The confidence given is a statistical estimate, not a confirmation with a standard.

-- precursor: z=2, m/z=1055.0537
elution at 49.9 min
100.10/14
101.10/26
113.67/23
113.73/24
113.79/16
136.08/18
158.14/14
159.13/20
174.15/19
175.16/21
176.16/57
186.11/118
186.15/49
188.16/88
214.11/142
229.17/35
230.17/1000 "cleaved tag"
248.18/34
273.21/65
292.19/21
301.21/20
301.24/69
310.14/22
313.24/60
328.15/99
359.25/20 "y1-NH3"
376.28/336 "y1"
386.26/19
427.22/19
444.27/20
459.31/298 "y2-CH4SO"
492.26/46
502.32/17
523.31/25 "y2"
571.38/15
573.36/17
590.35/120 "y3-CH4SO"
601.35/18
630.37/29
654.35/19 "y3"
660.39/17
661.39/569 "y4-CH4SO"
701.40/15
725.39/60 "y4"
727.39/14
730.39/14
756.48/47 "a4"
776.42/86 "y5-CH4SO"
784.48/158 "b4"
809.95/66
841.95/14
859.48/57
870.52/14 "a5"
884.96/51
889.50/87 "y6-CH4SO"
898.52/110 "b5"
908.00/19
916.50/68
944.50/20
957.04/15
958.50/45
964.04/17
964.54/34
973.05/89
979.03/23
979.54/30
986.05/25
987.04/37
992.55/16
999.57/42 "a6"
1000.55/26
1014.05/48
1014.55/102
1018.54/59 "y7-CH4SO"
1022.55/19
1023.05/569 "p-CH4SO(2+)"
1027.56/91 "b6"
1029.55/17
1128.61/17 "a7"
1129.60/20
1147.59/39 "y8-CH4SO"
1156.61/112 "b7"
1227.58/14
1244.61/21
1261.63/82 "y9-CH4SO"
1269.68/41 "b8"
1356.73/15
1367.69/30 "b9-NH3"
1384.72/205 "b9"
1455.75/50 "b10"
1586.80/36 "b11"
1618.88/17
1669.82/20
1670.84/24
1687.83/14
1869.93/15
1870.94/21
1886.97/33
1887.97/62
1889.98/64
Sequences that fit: {"(tmt)-LNVK(succ)NEELDAMM(ox)K(tmt)": 0.90}
Mods: a TMT 6/10/11-plex tag on the N-terminus, succinylation on K4, oxidation on M12 and a TMT 6/10/11-plex tag on K13
Mass error: +1.4 ppm
Matched intensity: 63%
Cleavages seen: 9 of 12
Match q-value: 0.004
Neutral mass: 2108.093 Da

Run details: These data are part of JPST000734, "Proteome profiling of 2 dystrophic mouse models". Taxon: Mus musculus. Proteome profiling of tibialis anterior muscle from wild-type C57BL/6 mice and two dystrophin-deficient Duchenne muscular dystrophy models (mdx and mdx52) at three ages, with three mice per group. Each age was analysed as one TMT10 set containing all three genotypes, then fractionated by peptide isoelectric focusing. Conditions of this sample: strain: C57BL/6 background; material: tibialis anterior muscle; health: mixed: healthy and Duchenne muscular dystrophy models; time: 80 weeks of age; multiplexed genotypes: wild type, mdx, mdx52 (3 mice each); fraction: IEF fraction 20. Protease used: trypsin. Acquired on Q Exactive with HCD.